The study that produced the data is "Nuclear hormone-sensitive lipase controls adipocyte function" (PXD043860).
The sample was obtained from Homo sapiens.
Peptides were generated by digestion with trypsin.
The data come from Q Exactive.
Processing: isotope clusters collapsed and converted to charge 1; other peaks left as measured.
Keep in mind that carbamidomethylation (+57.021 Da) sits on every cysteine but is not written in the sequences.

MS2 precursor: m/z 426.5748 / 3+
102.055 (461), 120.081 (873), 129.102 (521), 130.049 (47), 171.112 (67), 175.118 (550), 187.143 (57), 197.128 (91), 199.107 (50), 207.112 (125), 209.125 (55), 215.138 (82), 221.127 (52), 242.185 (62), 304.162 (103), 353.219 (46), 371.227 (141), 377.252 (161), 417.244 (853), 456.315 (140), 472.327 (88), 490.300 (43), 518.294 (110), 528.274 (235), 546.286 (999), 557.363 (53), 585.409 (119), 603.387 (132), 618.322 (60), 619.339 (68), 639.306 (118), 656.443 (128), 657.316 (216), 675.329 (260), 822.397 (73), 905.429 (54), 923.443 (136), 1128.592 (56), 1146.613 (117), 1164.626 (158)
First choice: LKLTFEELER [firm]
Mods: none
Molecular formula: C58H96N14O18
Matched intensity: 74%
Backbone bonds with an ion: 9 of 9
From protein: Nexilin (NEXN, Q0ZGT2)
Residues: 247-256
Peak annotations: y1 175.118; y2 304.162; y3 417.244; y3++ 209.125; y4 546.286; y5 675.329; y6 822.397; y7 923.443; y9 1164.626; b2 242.185; b4 456.315; b5 603.387; y4-H2O 528.274; y5-H2O 657.316; y7-H2O 905.429; y9-H2O 1146.613; int LT-CO 187.143; int LT-H2O 197.128; int LT 215.138; int KLTF 490.300; E immonium 102.055; F immonium 120.081